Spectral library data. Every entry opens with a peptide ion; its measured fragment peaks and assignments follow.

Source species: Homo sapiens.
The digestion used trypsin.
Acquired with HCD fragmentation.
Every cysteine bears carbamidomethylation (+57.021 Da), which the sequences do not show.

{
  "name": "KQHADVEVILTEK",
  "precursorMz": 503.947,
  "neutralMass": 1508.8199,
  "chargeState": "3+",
  "mz": [110.071,116.070,119.049,120.081,121.065,129.054,129.102,130.086,136.075,141.102,147.065,147.112,159.091,165.075,171.149,175.103,175.118,185.164,187.107,195.088,197.128,199.180,200.139,201.123,213.158,215.138,227.175,229.118,233.092,235.143,240.133,244.125,250.117,258.144,259.092,260.196,264.172,272.172,276.154,278.113,279.136,282.131,290.645,317.669,318.175,321.686,324.128,326.182,329.672,340.180,346.160,358.161,371.235,377.201,379.199,382.188,387.184,389.237,390.703,394.217,396.188,404.699,423.200,440.237,442.242,454.231,471.250,472.274,475.254,490.287,499.447,500.269,513.921,515.234,518.281,521.232,552.242,557.261,563.256,580.282,603.370,617.348,622.950,623.294,662.315,679.349,692.320,702.434,710.324,772.354,780.410,781.399,791.363,808.393,813.459,831.481,832.473,890.403,907.452,932.382],
  "height": [254,73,35,102,70,115,529,260,1000,81,119,439,141,183,87,36,91,197,82,44,94,122,96,121,98,73,78,178,45,41,102,69,36,158,68,165,147,97,210,201,149,243,333,111,43,488,83,272,80,199,38,45,43,542,92,81,39,42,90,83,40,330,36,72,82,135,41,107,43,572,36,37,36,87,196,46,39,87,150,279,506,266,92,136,77,133,36,385,36,79,130,105,91,291,80,172,37,46,148,97],
  "ion": ["H immonium","","","b2-H2O^2","","","y1-H2O","y1-NH3","","","","y1","","","","","","VI-CO internal","","","LT-H2O internal","IL-CO internal","","VE-CO internal","VI internal","LT internal","IL internal","VE internal","","","b2-NH3","","","y2-H2O","","","","","y2","","","b5-NH3^2","b5^2","","","","HAD internal","","","b6^2","","","","y3","","","","","","b3","b7-NH3^2","b7^2","HADV internal","","","b8^2","","y4-H2O","","y4","","","","","","","","","b5-NH3","b5","y5","","","","b6-NH3","b6","","y6","","","","","b7-NH3","b7","y7-H2O","y7","","","b8",""]
}
Match confidence: 99%

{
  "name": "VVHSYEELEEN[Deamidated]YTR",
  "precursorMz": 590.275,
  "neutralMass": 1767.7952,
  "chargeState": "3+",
  "mz": [102.056,110.072,120.081,129.103,130.050,130.087,136.076,143.118,147.113,158.093,159.077,159.093,171.150,173.129,175.120,183.113,185.056,188.072,197.129,201.124,203.067,205.098,213.088,215.140,219.150,223.107,225.099,227.067,229.116,231.062,235.145,237.137,240.135,241.083,243.135,245.076,249.161,251.103,259.094,259.141,263.140,265.122,272.173,276.168,277.158,288.204,336.204,358.173,360.225,391.196,405.227,422.697,423.240,430.280,439.231,447.232,473.311,517.205,550.337,551.340,553.272,554.259,558.303,559.322,568.291,586.307,616.272,636.374,646.245,665.291,682.318,683.301,688.365,694.355,697.322,715.343,745.316,749.470,776.327,794.333,803.393,810.401,812.345,816.389,826.378,844.385,864.484,871.394,872.398,916.479,925.429,931.429,932.433,939.461,951.521,957.471,980.490,1031.495,1067.551,1079.537],
  "height": [505,355,742,182,85,95,1000,50,137,104,52,76,61,70,573,53,154,57,96,152,167,54,58,207,387,56,128,52,58,248,441,60,53,226,164,74,134,78,99,108,246,55,47,391,52,62,316,49,106,63,76,69,135,63,633,54,108,72,106,119,48,523,50,73,110,83,50,369,146,150,59,845,115,79,130,302,104,63,76,273,301,73,644,66,111,657,138,84,129,325,98,84,165,52,104,132,50,69,57,59],
  "ion": ["E immonium","H immonium","","","","","Y immonium","","","y1-NH3","","","a2","","y1","","","","","","","","","EL-CO internal","","SY-CO internal","HS internal","EN[Deamidated]-H2O internal","","","","VH internal","","EE-H2O internal","EL internal","EN[Deamidated] internal","","SY internal","EE internal","y2-NH3","","","","y2","","","b3","b6^2","","","b4-H2O","b7^2","b4","","y3","","","HSYE internal","","","","y4","","","b5-H2O","","","","","y5-H2O","","y5","","","","b6","","","","y6-H2O","","","y6","a7","b7-H2O","b7","","","","","y7","","","b8-H2O","","b8","","","",""]
}
Match confidence: 99%

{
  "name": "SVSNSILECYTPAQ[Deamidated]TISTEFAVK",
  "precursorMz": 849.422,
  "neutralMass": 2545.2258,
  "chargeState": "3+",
  "mz": [103.040,110.791,114.976,115.601,118.033,120.082,129.103,130.087,133.043,133.087,136.077,141.103,147.114,159.113,169.098,181.912,183.151,187.109,197.129,199.182,201.124,202.083,211.145,215.141,227.177,229.118,244.164,265.120,293.117,295.894,297.158,298.141,381.183,399.193,408.668,464.289,536.448,552.280,555.772,556.276,564.826,570.297,593.332,602.315,612.816,646.839,658.838,694.379,781.413,799.435,894.493,895.502,900.397,901.387,966.562,995.537,1110.535,1124.570,1291.689,1292.673,1469.387],
  "height": [138,63,71,69,504,98,292,122,129,281,542,139,431,610,283,66,283,266,101,120,123,88,119,179,79,89,79,431,558,69,139,127,91,97,74,82,84,157,307,372,85,119,98,159,111,372,445,151,1000,152,299,307,133,102,87,305,454,166,149,439,100],
  "ion": ["","","","","","F immonium","y1-H2O","y1-NH3","C(cam) immonium","","Y immonium","","y1","y3^2","b2-H2O","","","b2","TI-H2O internal","IL-CO internal","SI internal","SN internal","","TI internal","IL internal","","","YT internal","","","","PAQ[Deamidated] internal","","","","y4","","","","","","b6-H2O","y5","","","y12^2","","y6","y7","","y8","y8 iso1","","","","y9","","y10","","y12",""]
}
Match confidence: 99%

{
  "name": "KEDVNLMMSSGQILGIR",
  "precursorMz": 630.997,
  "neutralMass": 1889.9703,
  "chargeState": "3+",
  "mz": [136.075,144.080,145.060,147.076,147.112,159.076,169.061,169.133,173.128,175.070,175.118,183.149,185.164,186.087,187.071,189.123,197.128,199.180,200.139,201.122,204.134,211.144,211.181,217.134,219.078,228.134,229.119,235.108,240.133,249.158,258.143,260.195,263.102,272.171,273.117,277.153,287.170,288.201,303.176,329.145,341.220,342.202,345.223,350.185,369.220,418.200,441.280,442.226,457.752,458.248,458.307,472.238,473.285,489.245,502.236,529.832,531.287,551.250,559.254,569.260,570.257,571.391,586.280,600.277,614.309,617.289,622.340,640.307,644.368,671.362,682.337,693.364,699.360,715.314,729.345,739.444,743.437,756.473,758.465,802.414,809.367,813.374,830.404,843.503,894.508,912.529,913.503,914.495,929.546,930.534,945.563,961.444,1043.572,1048.489,1049.466,1061.575,1126.623,1135.510,1320.581,1565.430],
  "height": [134,48,32,44,99,104,52,35,112,34,272,57,54,102,44,124,50,43,32,289,50,41,33,33,34,50,165,87,41,32,55,40,47,36,114,55,52,39,94,52,49,46,817,55,36,35,49,34,37,49,921,54,136,235,42,33,48,35,34,155,51,616,315,37,46,59,48,36,80,47,158,34,967,41,41,42,120,673,34,32,43,130,653,550,128,42,120,36,53,1000,167,155,36,46,49,618,47,33,36,35],
  "ion": ["","","SG internal","SS-CO internal","","","","","","SS internal","y1","","","GQ internal","","","","","NL-CO internal","","","","","","MS internal","NL internal","","","b2-H2O","","b2","","","","SGQ internal","","","y2","","DVN internal","","","y3","b6^2","","","y4-NH3","DVNL internal","","","y4","b4","","","","","y10^2","","b10-H2O^2","b5-NH3","","y5","b5","","","","","","","","b6-NH3","","b6","","","y7-NH3","","y7","","a7","","b7-NH3","b7","y8","","y9-H2O","y9-NH3","","","y9","","b8","y10-H2O","","","y10","","b10","b12",""]
}
Match confidence: 99%